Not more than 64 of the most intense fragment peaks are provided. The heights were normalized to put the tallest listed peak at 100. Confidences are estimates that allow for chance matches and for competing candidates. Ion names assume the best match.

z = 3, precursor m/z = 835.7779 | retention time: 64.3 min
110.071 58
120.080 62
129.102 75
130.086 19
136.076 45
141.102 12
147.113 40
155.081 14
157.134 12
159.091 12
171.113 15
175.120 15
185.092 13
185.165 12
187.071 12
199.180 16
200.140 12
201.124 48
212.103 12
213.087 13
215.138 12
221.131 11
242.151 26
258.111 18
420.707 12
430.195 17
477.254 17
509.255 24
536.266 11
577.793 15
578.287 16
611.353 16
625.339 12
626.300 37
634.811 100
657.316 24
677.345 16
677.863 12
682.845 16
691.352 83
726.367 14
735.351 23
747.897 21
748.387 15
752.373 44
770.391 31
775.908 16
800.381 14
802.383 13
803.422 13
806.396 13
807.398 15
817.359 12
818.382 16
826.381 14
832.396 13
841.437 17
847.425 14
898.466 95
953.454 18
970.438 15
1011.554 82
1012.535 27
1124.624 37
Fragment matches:
147.113 → y1 +K
430.195 → y4 +EN(-17.03)G
657.316 → y6 +NI
770.391 → y7 +I
841.437 → y8 +A
898.466 → y9 +G
1011.554 → y10 +I
1124.624 → y11 +L
611.353 → b5
726.367 → b6 +D
420.707 → b7^2+ +N
477.254 → b8^2+ +I
577.793 → b10^2+ +SN
634.811 → b11^2+ +N
691.352 → b12^2+ +L
747.897 → b13^2+ +L
129.102 → y1-H2O
130.086 → y1-NH3
626.300 → b11-NH3^2+
682.845 → b12-NH3^2+
171.113 → int IG
201.124 → int IS
242.151 → int IGA
110.071 → imm H
120.080 → imm F
Top candidate: FRGHLDNISNNLLIGAINIEN(-17.03)GK
Posterior probability: 60%
Other candidates: FRGHLDNISNNLLIGAIN(-17.03)IENGK (confidence 15%); something unlisted (confidence 25%)

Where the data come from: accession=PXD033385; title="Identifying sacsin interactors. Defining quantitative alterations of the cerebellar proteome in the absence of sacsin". The study covers Homo sapiens and Mus musculus. Conditions of this sample: strain: C57BL/6; material: cerebellum; genotype: wild type; extract: whole tissue lysate (8 M urea); method: Orbitrap Exploris 480. The sample was digested using trypsin. How were the ions fragmented? By HCD.